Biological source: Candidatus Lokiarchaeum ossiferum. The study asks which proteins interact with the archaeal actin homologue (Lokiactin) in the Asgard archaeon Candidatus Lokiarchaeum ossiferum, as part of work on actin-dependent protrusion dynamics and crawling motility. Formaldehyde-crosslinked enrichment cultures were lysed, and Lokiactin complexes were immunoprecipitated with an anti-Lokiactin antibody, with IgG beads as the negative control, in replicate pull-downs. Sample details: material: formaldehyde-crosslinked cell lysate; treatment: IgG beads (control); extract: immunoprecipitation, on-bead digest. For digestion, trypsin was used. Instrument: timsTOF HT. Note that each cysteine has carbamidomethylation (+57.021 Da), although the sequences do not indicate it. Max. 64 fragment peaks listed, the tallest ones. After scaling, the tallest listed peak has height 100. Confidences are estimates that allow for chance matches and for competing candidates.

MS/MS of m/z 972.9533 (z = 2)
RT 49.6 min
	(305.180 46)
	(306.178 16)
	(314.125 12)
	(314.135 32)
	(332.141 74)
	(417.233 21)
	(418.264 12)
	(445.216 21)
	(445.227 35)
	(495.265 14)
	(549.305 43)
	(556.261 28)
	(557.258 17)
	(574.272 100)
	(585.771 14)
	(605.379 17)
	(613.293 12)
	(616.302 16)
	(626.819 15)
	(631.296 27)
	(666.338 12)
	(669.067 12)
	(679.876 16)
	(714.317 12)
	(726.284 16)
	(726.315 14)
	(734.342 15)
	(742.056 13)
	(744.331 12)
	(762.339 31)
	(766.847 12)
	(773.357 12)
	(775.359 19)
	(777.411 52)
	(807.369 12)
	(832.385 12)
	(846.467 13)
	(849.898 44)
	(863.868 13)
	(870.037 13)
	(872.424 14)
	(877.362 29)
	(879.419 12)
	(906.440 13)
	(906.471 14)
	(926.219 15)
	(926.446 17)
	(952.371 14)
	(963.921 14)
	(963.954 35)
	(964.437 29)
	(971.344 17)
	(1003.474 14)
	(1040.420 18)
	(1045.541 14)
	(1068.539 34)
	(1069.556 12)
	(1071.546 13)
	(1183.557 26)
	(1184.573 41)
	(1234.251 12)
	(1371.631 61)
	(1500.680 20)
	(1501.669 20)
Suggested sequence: TTEIEGMDYQDIMIGTK
Probability correct: 99%
Modified residues: none
Formula: C82H133N19O31S2
Calculated monoisotopic mass: 1943.8856 Da
Mass error: +3.3 ppm
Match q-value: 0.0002
From protein: Phosphoglucomutase/phosphomannomutase (NEF87_004030, A0ABY6HW59)
Residues: 402-418
Protein's organism: Candidatus Lokiarchaeum
Observed mass: 1943.892 Da
Order taken from the database: T1-E3, D11-I12, G15-K17
Explained peaks:
305.180 → y3
314.135 → b3-H2O
332.141 → b3
417.233 → a4
418.264 → y4
445.227 → b4
549.305 → y5
556.261 → b5-H2O
574.272 → b5
613.293 → b6-H2O
631.296 → b6
744.331 → b7-H2O
762.339 → b7
777.411 → y7
807.369 → y14^2
877.362 → b8
963.954 → precursor-H2O^2
964.437 → precursor-NH3^2
1040.420 → b9
1068.539 → y9
1183.557 → y10
1371.631 → y12
1500.680 → y13